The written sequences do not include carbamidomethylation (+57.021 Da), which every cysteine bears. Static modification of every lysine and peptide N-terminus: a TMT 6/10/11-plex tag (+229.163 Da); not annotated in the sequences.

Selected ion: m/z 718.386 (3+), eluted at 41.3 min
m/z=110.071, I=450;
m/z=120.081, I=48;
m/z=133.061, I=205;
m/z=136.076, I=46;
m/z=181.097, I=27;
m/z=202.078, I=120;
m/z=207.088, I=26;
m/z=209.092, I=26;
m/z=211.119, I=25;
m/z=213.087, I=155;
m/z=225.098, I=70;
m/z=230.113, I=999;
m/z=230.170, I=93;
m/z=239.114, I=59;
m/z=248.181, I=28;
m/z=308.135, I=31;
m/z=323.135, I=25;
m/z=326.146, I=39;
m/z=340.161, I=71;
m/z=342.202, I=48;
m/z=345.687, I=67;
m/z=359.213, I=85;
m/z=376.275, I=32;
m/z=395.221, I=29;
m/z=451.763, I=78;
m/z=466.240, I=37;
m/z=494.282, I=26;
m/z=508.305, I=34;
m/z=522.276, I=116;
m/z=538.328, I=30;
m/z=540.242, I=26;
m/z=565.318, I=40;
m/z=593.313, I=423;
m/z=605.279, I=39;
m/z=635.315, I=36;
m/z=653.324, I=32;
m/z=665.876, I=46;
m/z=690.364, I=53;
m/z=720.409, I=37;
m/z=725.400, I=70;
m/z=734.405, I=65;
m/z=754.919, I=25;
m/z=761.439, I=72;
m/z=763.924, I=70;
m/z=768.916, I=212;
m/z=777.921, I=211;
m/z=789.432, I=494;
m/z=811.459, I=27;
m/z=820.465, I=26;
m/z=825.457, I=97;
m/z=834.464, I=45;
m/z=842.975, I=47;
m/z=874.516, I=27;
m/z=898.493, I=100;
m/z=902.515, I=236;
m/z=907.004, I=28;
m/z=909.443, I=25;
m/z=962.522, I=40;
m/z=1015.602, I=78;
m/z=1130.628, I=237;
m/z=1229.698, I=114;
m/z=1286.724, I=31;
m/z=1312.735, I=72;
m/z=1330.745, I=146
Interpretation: EYAPVILDVTHSLQQPN (confident)
PTMs: only the fixed ones | Theoretical neutral mass: 2152.1367 Da | Matched intensity: 83% | Bonds covered: 16 of 16 | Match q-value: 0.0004 | Measured neutral mass: 2152.136 Da | Peptide ends: one end was not made by the enzyme
Peaks accounted for: y1 at 133.061 | y2 at 230.113 | b1 at 359.213 | b2 at 522.276 | b3 at 593.313 | b4 at 690.364 | b5 at 789.432 | b6 at 902.515 | b7 at 1015.602 | b8 at 1130.628 | b9 at 1229.698 | b10 at 1330.745 | b11^2+ at 734.405 | b12^2+ at 777.921 | b13^2+ at 834.464 | b14^2+ at 898.493 | b15^2+ at 962.522 | y2-NH3 at 213.087 | y3-H2O at 340.161 | b10-H2O at 1312.735 | b11-H2O^2+ at 725.400 | b12-H2O^2+ at 768.916 | b13-H2O^2+ at 825.457 | a2 at 494.282 | a3 at 565.318 | a5 at 761.439 | internal HS-H2O at 207.088 | internal TH-CO at 211.119 | internal HS at 225.098 | internal TH at 239.114 | internal THS-H2O at 308.135 | internal THS at 326.146 | internal ILD at 342.202 | internal HSLQ at 466.240 | imm H at 110.071 | imm Y at 136.076 | tag ion at 230.170

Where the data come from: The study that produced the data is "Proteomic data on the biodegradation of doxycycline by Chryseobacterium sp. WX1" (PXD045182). The sample originates from Chryseobacterium sp. P567. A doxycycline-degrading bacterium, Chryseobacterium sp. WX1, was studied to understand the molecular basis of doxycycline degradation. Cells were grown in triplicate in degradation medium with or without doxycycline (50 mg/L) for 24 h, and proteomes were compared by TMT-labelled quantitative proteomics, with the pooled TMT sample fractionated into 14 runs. Experimental condition: strain: WX1; material: cells; time: 24 h; medium: doxycycline degradation medium. The protease here was trypsin. Data were collected with HCD fragmentation on Orbitrap Exploris 480.